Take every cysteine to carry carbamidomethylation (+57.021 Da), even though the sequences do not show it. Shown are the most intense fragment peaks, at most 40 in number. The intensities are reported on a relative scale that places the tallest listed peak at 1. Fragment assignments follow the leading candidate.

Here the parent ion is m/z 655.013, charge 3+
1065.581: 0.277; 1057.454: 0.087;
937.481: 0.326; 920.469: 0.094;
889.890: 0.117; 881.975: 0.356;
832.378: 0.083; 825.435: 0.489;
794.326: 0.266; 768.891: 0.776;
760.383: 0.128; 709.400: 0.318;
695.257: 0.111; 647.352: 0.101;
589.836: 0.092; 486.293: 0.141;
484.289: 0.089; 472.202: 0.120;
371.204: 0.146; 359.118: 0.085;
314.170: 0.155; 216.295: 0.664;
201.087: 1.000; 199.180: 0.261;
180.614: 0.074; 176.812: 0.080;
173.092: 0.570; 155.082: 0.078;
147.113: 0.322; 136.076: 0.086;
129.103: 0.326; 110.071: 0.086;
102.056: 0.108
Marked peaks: b2 at 201.087 | y13 2+ at 768.891 | a2 at 173.092 | y14 2+ at 825.435 | y15 2+ at 881.975 | y8 at 937.481 | y1-H2O at 129.103 | y1 at 147.113 | y6 at 709.400 | y9 at 1065.581 | b3 at 314.170 | y3 at 371.204 | y13-NH3 2+ at 760.383 | internal-INED at 472.202 | immonium E at 102.056 | y11 2+ at 647.352 | y10 2+ at 589.836 | y4 at 484.289 | immonium H at 110.071 | internal-NED at 359.118
Rank 1: AEIINEDIKNNPQLSHK 99%
Mods: none; Calculated monoisotopic mass: 1962.0171 Da; Share of listed intensity explained: 73%; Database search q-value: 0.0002; From protein: Hydrogenase accessory protein HypB (hypB, B9L932)

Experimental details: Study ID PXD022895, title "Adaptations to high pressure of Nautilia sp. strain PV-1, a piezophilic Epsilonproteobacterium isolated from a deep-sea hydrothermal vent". The material is from Nautilia sp. PV-1. Experimental condition: strain: PV-1; material: cells; genome: NZ_CP026530. The proteins had been digested by trypsin. These spectra were measured on Q Exactive HF.